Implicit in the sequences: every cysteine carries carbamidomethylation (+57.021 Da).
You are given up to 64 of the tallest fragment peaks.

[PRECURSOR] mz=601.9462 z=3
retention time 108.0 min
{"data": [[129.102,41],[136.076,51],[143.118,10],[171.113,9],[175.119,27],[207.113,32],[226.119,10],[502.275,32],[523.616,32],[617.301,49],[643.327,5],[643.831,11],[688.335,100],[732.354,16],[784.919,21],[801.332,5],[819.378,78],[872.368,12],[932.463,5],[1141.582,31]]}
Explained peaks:
175.119,y1
502.275,y4
617.301,y5
688.335,y6
819.378,y7
932.463,y8
801.332,b8
872.368,b9
Candidate: NAEQASEAALMADQQAR
Estimated probability: 0.90
Modifications: none
Mass error: -2.7 ppm
Share of listed intensity explained: 53%
Cleavages seen: 7 of 16
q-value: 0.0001
Protein's organism: Pseudomonas putida
Observed mass: 1802.817 Da

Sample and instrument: The sample was prepared from Pseudomonas putida KT2440. Sample details: strain: PaW85 (KT2440 isogenic); material: whole cells; genotype: rluA deletion; medium: M9 glucose + casamino acids; time: mid-log phase. The enzyme used for digestion was trypsin. Instrument: LTQ Orbitrap XL.